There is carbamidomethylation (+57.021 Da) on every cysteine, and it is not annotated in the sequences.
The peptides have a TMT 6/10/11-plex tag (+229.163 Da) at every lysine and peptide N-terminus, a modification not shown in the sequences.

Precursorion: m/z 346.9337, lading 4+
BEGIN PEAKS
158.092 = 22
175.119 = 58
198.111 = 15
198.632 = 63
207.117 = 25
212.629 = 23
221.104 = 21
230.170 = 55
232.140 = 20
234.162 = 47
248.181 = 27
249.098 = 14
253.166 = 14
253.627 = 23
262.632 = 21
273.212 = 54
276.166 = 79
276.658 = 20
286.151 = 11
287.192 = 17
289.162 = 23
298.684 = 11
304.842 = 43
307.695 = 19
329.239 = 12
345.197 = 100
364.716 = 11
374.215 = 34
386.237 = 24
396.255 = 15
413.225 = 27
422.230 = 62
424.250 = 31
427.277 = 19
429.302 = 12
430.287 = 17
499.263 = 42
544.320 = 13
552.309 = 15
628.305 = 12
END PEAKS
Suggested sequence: DLRNDEHTR
Confidence: near certain, 99%
Mods: only the fixed ones
Elemental formula: C53[13C]4H94N19[15N]O20
Calculated monoisotopic mass: 1383.7058 Da
From protein: Transforming protein RhoA (RHOA, P61586)
Precursor neutral mass: 1383.706 Da
Stretches of unproven order: L2-R3
Fragment assignments:
y1 175.119
y2 276.166
y3 413.225
y3^2 207.117
b1 345.197
b3^2 307.695
b4^2 364.716
b5^2 422.230
y1-NH3 158.092
y3-H2O^2 198.111
y4-H2O^2 262.632
a2 430.287
int. LRND 499.263
whole tag 230.170

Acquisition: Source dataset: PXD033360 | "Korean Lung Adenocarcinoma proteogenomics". The sample was prepared from Homo sapiens. Protein digestion was performed with trypsin. Fragment spectra were generated by HCD and measured on Q Exactive.